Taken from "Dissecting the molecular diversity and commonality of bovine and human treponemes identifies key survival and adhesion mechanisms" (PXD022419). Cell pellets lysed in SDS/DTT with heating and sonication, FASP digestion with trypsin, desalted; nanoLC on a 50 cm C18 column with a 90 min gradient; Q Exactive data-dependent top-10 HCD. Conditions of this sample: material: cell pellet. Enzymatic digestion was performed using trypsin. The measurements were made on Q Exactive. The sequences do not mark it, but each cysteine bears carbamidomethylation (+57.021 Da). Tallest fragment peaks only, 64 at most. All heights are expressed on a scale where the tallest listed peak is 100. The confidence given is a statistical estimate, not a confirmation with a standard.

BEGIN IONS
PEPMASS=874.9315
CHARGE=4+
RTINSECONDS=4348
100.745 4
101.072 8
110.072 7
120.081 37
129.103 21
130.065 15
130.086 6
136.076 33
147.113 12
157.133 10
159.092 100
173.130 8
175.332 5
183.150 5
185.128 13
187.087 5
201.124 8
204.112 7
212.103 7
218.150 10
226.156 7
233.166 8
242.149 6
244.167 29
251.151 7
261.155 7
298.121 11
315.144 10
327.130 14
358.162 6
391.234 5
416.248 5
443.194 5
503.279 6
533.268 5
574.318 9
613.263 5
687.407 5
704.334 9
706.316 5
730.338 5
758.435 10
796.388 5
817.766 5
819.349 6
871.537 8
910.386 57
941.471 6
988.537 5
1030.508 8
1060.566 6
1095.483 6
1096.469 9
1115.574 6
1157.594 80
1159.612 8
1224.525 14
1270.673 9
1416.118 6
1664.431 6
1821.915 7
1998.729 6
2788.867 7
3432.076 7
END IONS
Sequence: LHQTDEGEWQLLFEDGSGAIIPLKDGNWEAK (90%)
Chemical formula: C157H234N40O51
Monoisotopic mass: 3495.6947 Da
Intensity explained: 59%
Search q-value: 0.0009
Labelled peaks: 101.07 -> imm. Q | 110.07 -> imm. H | 120.08 -> imm. F | 129.10 -> y(1)-H2O+ | 130.09 -> y(1)-NH3+ | 147.11 -> y(1)+ | 157.13 -> int AI-CO | 159.09 -> imm. W | 185.13 -> int AI | 201.12 -> y(2)-NH3+ | 218.15 -> y(2)+ | 242.15 -> int QL | 251.15 -> b(2)+ | 315.14 -> int WQ | 533.27 -> y(4)+ | 704.33 -> y(6)+ | 706.32 -> b(6)-H2O+ | 819.35 -> y(7)+ | 910.39 -> b(8)+ | 941.47 -> y(18)-H2O++ | 1096.47 -> b(9)+ | 1157.59 -> y(10)+ | 1224.53 -> b(10)+ | 1270.67 -> y(11)+
Looks chimeric with: SAPNDIKDTISYSIEDLALASTAPK/3 at m/z 874.12, with 244.17 -> y(2)+ | 416.25 -> y(4)+ | 503.28 -> y(5)+ | 574.32 -> y(6)+ | 687.41 -> y(7)+ | 758.44 -> y(8)+